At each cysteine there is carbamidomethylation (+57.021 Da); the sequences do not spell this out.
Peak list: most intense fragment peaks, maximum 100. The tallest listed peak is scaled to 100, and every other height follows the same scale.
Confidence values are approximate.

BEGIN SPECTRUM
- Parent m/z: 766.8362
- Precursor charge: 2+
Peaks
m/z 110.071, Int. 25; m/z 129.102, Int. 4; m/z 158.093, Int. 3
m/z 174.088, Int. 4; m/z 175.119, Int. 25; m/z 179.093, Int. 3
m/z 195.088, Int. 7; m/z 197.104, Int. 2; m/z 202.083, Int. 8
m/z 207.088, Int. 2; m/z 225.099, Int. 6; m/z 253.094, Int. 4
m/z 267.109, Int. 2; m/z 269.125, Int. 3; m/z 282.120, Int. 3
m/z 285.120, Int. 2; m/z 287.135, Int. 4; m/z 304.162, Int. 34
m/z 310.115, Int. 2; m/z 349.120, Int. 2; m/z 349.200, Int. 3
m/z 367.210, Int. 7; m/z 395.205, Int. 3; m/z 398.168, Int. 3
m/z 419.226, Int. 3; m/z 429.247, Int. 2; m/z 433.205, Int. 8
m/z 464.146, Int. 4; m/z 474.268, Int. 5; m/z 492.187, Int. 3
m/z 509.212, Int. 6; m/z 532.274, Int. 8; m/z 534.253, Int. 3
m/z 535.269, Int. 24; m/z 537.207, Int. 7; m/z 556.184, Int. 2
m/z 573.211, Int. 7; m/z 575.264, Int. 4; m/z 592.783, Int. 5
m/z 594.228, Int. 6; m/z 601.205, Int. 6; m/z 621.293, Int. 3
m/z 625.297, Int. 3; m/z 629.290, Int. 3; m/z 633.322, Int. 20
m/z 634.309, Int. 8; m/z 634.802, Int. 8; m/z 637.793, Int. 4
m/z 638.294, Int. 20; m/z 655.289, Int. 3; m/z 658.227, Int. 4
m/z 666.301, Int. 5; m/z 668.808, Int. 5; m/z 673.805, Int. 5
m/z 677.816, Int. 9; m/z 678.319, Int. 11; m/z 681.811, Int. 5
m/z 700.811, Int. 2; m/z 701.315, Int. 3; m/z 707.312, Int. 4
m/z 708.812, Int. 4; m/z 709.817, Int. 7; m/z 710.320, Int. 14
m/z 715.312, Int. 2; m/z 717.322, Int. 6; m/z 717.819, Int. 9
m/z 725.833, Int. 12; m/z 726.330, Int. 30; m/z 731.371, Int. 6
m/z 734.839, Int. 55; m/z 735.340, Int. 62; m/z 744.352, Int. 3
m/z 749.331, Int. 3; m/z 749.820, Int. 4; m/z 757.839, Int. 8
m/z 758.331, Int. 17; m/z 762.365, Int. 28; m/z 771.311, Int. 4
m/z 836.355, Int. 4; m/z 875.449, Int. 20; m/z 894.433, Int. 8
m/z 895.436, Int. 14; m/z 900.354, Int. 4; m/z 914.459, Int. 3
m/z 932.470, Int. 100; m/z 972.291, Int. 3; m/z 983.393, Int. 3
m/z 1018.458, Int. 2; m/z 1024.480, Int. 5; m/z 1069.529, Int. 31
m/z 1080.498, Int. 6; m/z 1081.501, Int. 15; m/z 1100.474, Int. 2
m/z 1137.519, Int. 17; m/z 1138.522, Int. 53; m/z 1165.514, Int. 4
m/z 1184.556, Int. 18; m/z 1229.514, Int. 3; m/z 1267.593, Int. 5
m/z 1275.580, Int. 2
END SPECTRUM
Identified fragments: 175.119 = y1 | 304.162 = y2 | 433.205 = y3 | 532.274 = y4 | 633.322 = y5 | 762.365 = y6 | 875.449 = y7 | 932.470 = y8 | 1069.529 = y9 | 535.269 = y9^2+ | 1184.556 = y10 | 592.783 = y10^2+ | 666.301 = y11^2+ | 709.817 = y12^2+ | 202.083 = b2 | 349.120 = b3 | 464.146 = b4 | 601.205 = b5 | 658.227 = b6 | 771.311 = b7 | 900.354 = b8 | 1100.474 = b10 | 1229.514 = b11 | 158.093 = y1-NH3 | 287.135 = y2-NH3 | 744.352 = y6-H2O | 914.459 = y8-H2O | 1267.593 = y11-CH4SO | 634.309 = y11-CH4SO^2+ | 677.816 = y12-CH4SO^2+ | 700.811 = y12-H2O^2+ | 285.120 = b3-CH4SO | 537.207 = b5-CH4SO | 594.228 = b6-CH4SO | 707.312 = b7-CH4SO | 836.355 = b8-CH4SO | 983.393 = b9-H2O | 1165.514 = b11-CH4SO | 174.088 = a2 | 573.211 = a5 | 734.839 = p-CH4SO^2+ | 757.839 = p-H2O^2+ | 758.331 = p-NH3^2+ | 195.088 = internal-HG | 225.099 = internal-DH-CO | 253.094 = internal-DH | 310.115 = internal-DHG | 110.071 = imm(H) | 634.802 = y11-CH4SO^2+ 13C | 678.319 = y12-CH4SO^2+ 13C | 701.315 = y12-H2O^2+ 13C | 735.340 = p-CH4SO^2+ 13C
Proposed peptide: NSM(ox)DHGLETVEER
Estimated confidence: 0.99
PTMs: oxidation on M3
Error: +0.4 ppm
Explained intensity: 67%
Neutral mass: 1531.658 Da
Order not fixed by the main ion series: none

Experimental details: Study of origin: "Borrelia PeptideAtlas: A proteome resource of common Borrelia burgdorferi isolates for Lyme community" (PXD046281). The sample originates from Borreliella burgdorferi. Recorded for this sample: run type: fraction series; strain: B31-5A4; extract: total proteome, high pH reversed-phase fractionation; fraction: fraction 6.